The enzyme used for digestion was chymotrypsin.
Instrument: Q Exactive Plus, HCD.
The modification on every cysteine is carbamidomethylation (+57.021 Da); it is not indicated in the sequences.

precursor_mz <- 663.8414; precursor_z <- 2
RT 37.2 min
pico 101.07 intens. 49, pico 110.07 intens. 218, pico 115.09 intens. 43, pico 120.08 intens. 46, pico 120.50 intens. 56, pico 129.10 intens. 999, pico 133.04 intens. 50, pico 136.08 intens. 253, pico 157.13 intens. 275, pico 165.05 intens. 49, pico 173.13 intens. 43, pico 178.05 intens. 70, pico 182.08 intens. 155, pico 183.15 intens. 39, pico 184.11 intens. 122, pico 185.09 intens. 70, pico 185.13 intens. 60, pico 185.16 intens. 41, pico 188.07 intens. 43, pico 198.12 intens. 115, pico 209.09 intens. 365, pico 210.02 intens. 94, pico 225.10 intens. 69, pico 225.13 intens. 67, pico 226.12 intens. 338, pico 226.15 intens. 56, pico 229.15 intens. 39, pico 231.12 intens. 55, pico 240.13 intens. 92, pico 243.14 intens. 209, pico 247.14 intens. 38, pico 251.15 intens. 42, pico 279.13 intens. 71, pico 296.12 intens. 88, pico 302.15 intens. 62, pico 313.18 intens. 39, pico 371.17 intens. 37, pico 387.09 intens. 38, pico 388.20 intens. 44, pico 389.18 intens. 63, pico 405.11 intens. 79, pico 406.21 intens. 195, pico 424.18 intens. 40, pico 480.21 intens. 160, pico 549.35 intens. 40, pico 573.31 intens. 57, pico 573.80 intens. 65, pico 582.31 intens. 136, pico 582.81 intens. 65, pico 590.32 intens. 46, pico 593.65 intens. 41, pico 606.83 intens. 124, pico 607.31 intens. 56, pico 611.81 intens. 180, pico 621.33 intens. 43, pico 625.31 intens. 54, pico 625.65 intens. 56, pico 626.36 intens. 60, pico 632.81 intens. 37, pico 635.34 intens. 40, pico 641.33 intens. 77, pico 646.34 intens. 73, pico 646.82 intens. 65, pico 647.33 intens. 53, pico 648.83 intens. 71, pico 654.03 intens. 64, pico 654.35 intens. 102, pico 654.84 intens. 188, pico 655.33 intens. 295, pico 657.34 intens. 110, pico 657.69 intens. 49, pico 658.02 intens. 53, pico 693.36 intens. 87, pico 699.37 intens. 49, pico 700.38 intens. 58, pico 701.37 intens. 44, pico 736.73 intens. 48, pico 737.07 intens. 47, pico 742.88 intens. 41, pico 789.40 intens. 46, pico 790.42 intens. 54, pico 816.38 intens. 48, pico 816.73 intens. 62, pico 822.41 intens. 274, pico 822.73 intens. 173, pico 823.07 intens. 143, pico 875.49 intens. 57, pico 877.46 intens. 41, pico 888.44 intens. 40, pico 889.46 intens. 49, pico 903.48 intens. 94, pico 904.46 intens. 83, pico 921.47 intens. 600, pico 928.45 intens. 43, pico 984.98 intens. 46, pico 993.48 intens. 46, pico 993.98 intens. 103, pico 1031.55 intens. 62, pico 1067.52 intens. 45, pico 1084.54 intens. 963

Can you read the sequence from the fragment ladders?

A neutral mass of 1325.668 Da follows from the precursor at m/z 663.8414 with charge 2+.

We read the y series from the C-terminus, starting from water plus a proton (19.018):
y1 182.08: +163.06 = Y
y2 296.12: +114.04 = N
y3 424.18: +128.06 = Q
y5 693.36: +269.18 = a gap that may be L/I + R (this step gives no order)
y6 822.41: +129.05 = E
y7 921.47: +99.06 = V
y8 1084.54: +163.07 = Y
Interval from the last y ion to the full peptide (MH+): 242.14 = a gap that may be E + L/I, or K + N (this step gives no order)

For the b series, read from the N-terminus and start from a proton (1.007):
b2 243.14: +242.13 = a gap that may be E + L/I, or K + N (this step gives no order)
b3 406.21: +163.07 = Y
b ion 790.42: +384.21 = a stretch of undetermined residues
b ion 1031.55: +241.13 = a gap that may be L/I + Q (this step gives no order)
Taking water and the last b ion from MH+ leaves 277.11 = a gap that may be N + Y (this step gives no order)

Across the two ladders, b 790.42 to the complement of y 693.36: 156.10 = R
Across the two ladders, b 790.42 to the complement of y 424.18: 113.08 = L/I

These singly charged ions give only part of the sequence: [242.13 Da]YVERLQNY. Mass does not tell L from I, so L stands for either.

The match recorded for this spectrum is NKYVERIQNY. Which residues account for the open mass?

NK weighs 242.138, for the gap of 242.13.
Whole peptide: calculated 1325.673 Da, measured 1325.668.

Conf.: 99%
Peak assignments: 101.07 imm Q, 136.08 imm Y, 182.08 y1, 225.13 b2-H2O, 226.12 b2-NH3, 243.14 b2, 296.12 y2, 388.20 b3-H2O, 389.18 b3-NH3, 406.21 b3, 424.18 y3, 573.31 b9++, 573.80 b9++ isotope, 606.83 y9++, 654.84 prec-H2O++, 655.33 prec-NH3++, 693.36 y5, 790.42 b6, 822.41 y6, 903.48 y7-H2O, 904.46 y7-NH3, 921.47 y7, 1031.55 b8, 1067.52 y8-NH3, 1084.54 y8